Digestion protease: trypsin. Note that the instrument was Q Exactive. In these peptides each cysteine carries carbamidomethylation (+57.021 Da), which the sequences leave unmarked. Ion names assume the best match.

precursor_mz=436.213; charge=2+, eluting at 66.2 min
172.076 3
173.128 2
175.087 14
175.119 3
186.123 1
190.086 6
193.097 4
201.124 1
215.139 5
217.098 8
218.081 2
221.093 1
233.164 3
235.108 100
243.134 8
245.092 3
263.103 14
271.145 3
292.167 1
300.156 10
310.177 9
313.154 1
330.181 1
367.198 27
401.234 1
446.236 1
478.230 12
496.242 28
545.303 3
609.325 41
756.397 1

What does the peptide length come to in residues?
7 residues in total.

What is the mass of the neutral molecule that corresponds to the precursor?
Evaluating 2 × (m/z − 1.00728) gives 870.411 Da.

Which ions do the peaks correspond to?
235.108 (a2), 609.325 (y5), 496.242 (y4), 367.198 (y3), 263.103 (b2), 478.230 (y4-H2O), 300.156 (int(LEG)), 310.177 (y2), 243.134 (int(LE)), 215.139 (int(LE-CO)), 193.097 (int(GY-CO)), 245.092 (b2-H2O), 221.093 (int(GY)), 292.167 (y2-H2O), 756.397 (y6)

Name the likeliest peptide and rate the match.
  DFLEGYK 99%

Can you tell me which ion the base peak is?
The ion observed at m/z 235.108 is a2. It represents the first 2 residues (DF), charge 1+, minus CO.

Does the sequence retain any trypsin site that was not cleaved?
The peptide contains none.